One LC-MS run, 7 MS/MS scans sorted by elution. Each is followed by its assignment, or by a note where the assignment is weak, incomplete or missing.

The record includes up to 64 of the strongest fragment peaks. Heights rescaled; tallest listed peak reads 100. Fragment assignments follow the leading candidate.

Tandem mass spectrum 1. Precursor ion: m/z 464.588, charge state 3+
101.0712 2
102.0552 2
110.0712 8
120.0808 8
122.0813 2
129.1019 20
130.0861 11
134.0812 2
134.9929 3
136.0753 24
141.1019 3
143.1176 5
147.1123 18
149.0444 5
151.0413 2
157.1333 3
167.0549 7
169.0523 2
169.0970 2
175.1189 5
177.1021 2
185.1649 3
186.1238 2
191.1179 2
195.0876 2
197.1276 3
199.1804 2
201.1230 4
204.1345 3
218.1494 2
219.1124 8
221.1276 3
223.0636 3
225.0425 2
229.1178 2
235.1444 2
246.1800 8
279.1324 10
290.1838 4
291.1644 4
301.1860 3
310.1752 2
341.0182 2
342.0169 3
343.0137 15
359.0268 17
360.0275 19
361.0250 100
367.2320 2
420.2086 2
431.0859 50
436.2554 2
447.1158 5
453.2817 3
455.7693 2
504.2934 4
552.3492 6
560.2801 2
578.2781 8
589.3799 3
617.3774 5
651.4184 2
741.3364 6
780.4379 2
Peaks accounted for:
  102.0552 imm. E
  129.1019 y1-H2O
  130.0861 y1-NH3
  136.0753 imm. Y
  147.1123 y1
  186.1238 b1
  291.1644 y3
  420.2086 y4
  436.2554 b8++
  453.2817 b4
  552.3492 b5
  578.2781 y6
  651.4184 b6
  741.3364 y7
Top candidate: (+57.02)-KGPLVVYGTEGSK
Estimated confidence: less likely, 30%
Next best: K(+57.02)GPLVVYGTEGSK (less likely, 10%)
Positional isomers that this scan does not fully resolve.

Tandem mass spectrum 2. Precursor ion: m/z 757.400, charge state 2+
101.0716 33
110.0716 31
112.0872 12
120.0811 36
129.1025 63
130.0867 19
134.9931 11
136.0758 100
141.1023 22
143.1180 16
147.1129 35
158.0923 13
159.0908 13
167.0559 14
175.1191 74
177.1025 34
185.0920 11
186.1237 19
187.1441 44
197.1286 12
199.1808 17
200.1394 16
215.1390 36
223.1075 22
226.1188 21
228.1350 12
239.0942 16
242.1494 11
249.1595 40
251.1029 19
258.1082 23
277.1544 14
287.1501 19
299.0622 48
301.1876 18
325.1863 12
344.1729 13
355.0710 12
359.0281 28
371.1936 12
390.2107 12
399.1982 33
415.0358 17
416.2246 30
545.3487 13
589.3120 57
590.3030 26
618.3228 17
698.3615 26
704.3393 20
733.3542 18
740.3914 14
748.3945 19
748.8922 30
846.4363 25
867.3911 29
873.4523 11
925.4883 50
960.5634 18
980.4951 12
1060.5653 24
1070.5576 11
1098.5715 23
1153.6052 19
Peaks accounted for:
  101.0716 imm. Q
  112.0872 imm. R-NH3
  120.0811 imm. F
  158.0923 y1-NH3
  175.1191 y1
  177.1025 a1
  344.1729 b2-NH3
  399.1982 y4-NH3
  416.2246 y4
  589.3120 b4
  698.3615 y7
  748.3945 parent-H2O++
  748.8922 parent-NH3++
  873.4523 b7
  925.4883 y9
  1098.5715 b9
  1153.6052 y11
Top candidate: (+57.02)-FRLDNLGPQPGSR
Estimated confidence: about even, 60%

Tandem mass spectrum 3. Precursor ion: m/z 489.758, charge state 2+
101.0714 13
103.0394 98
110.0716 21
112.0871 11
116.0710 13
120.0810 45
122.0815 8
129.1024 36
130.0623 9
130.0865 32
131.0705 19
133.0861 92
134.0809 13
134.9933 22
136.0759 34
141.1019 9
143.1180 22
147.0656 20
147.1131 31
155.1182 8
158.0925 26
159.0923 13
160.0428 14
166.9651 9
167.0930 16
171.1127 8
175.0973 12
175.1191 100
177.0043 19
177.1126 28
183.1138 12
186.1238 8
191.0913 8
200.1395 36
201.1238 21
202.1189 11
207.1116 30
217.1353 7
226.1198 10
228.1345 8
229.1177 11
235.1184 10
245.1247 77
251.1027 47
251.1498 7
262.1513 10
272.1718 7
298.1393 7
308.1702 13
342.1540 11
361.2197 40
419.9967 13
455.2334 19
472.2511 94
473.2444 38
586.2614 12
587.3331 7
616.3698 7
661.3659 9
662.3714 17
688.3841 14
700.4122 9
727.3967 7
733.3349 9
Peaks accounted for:
  110.0716 imm. H
  120.0810 imm. F
  129.1024 y1-H2O
  130.0865 y1-NH3
  136.0759 imm. Y
  147.1131 y1
  251.1027 a2
  586.2614 b4
  587.3331 y4
  700.4122 y5
  733.3349 b5
Top candidate: DYLH(+57.02)FVK
Estimated confidence: more likely than not, 75%

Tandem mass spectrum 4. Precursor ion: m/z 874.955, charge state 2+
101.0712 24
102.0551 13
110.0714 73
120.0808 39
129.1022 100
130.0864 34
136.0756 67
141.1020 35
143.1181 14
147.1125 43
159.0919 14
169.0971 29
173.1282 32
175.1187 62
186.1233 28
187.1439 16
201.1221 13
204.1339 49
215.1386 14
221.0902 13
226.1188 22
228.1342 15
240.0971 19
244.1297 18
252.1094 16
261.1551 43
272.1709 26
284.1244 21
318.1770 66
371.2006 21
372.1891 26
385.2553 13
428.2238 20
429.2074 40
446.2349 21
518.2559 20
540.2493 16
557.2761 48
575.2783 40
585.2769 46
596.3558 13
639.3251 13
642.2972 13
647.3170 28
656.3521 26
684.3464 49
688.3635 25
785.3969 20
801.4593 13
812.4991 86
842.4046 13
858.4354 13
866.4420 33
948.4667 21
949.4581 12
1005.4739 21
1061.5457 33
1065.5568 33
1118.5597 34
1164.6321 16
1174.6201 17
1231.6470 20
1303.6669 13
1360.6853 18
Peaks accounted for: none made
Top candidate: unidentified

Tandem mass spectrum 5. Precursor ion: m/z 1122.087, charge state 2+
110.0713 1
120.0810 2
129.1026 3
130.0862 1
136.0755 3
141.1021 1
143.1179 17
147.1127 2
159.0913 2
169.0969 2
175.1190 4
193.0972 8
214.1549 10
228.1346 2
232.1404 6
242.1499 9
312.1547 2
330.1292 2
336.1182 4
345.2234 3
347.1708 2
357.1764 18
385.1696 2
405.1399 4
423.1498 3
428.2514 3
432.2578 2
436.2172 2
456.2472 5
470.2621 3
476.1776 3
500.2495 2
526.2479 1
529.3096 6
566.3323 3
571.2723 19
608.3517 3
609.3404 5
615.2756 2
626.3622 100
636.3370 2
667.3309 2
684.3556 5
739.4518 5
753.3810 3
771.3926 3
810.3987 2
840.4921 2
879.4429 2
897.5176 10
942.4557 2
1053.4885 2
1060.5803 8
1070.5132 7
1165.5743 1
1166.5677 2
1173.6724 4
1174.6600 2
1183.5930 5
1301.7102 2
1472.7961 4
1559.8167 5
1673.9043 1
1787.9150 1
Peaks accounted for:
  136.0755 imm. Y
  143.1179 a1
  175.1190 y1
  214.1549 a2
  232.1404 y2
  242.1499 b2
  330.1292 int(DVD)
  345.2234 y3
  357.1764 b3
  428.2514 a4
  432.2578 y4
  456.2472 b4
  529.3096 y5
  571.2723 b5
  608.3517 y6-H2O
  609.3404 y6-NH3
  626.3622 y6
  684.3556 b6
  739.4518 y7
  753.3810 b7-H2O
  771.3926 b7
  810.3987 b8-H2O
  840.4921 y8
  897.5176 y9
  942.4557 b9
  1053.4885 b10-NH3
  1060.5803 y10
  1070.5132 b10
  1165.5743 b11-H2O
  1166.5677 b11-NH3
  1173.6724 y11
  1183.5930 b11
  1301.7102 y12
  1472.7961 y14
  1559.8167 y15
  1787.9150 y17
Top candidate: (+57.02)-LADVDLSGNQLYGTIPPSLGR
Estimated confidence: more likely than not, 65%

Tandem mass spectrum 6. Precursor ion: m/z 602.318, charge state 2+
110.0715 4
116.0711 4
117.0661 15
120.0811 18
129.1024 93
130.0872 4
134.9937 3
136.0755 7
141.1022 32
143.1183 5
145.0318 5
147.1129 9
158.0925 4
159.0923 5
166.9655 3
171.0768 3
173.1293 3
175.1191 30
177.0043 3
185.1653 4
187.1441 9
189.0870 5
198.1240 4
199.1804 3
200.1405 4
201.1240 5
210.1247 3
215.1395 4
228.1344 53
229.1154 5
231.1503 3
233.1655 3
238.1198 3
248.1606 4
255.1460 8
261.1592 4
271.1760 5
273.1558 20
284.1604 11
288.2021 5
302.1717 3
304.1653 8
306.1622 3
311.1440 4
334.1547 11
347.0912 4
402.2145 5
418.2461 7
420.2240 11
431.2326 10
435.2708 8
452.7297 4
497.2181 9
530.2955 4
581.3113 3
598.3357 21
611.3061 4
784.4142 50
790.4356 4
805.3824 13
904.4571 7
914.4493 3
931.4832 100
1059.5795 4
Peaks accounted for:
  117.0661 a1
  120.0811 imm. F
  136.0755 imm. Y
  158.0925 y1-NH3
  159.0923 imm. W
  175.1191 y1
  233.1655 int(FL-CO)
  255.1460 b2-H2O
  261.1592 int(FL)
  271.1760 y2-NH3
  273.1558 b2
  288.2021 y2
  306.1622 int(FW-CO)
  334.1547 int(FW)
  402.2145 b3-H2O
  418.2461 y3-NH3
  420.2240 b3
  435.2708 y3
  497.2181 int(FWY)
  530.2955 y7++
  581.3113 y4-NH3
  598.3357 y4
  784.4142 y5
  914.4493 y6-NH3
  931.4832 y6
  1059.5795 y7
Top candidate: (+57.02)-SKFWYFLR
Estimated confidence: highly likely, 90%
Calculated mass: 1202.6237 Da

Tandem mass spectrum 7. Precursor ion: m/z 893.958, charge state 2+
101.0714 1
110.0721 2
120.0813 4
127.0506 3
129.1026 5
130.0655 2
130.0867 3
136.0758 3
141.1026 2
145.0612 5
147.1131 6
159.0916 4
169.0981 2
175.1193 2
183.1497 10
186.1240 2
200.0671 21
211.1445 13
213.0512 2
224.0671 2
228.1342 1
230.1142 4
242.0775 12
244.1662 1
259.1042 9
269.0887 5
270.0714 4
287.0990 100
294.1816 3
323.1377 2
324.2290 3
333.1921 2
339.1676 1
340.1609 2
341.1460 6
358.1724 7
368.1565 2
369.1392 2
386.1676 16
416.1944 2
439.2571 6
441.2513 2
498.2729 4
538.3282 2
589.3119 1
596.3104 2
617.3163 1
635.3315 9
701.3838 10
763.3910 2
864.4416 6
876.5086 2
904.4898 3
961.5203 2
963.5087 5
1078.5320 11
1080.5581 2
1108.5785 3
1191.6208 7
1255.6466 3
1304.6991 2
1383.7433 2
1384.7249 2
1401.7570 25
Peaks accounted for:
  101.0714 imm. Q
  110.0721 imm. H
  120.0813 imm. F
  129.1026 y1-H2O
  130.0867 y1-NH3
  145.0612 a1
  147.1131 y1
  183.1497 int(PL-CO)
  211.1445 int(PL)
  230.1142 int(TQ)
  259.1042 a2
  269.0887 b2-H2O
  270.0714 b2-NH3
  287.0990 b2
  294.1816 y2
  324.2290 int(PLI)
  358.1724 a3
  368.1565 b3-H2O
  369.1392 b3-NH3
  386.1676 b3
  439.2571 int(PLID)
  441.2513 y3
  498.2729 y4
  538.3282 int(PLIDV)
  596.3104 b5
  635.3315 y5
  701.3838 y12++
  763.3910 y6
  864.4416 y7
  963.5087 y8
  1078.5320 y9
  1191.6208 y10
  1304.6991 y11
  1383.7433 y12-H2O
  1384.7249 y12-NH3
  1401.7570 y12
Top candidate: (+57.02)-DNVPLIDVTQHGFFK
Estimated confidence: about even, 60%
Next best: D(+57.02)NVPLIDVTQHGFFK (less likely, 10%)
Positional isomers that this scan does not fully resolve.

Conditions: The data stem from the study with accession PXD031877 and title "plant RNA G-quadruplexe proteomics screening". Sample from Arabidopsis thaliana. Biotin-RNA bound to streptavidin beads, pull-down from 7-day-old seedling lysate, elution by boiling in SDS loading buffer, SDS-PAGE, LC-MS/MS (Q Exactive HF-X), spectral counting. Conditions of this sample: material: 7-day-old seedling lysate. Digestion of the proteins employed trypsin. MS/MS acquired on Q Exactive HF-X.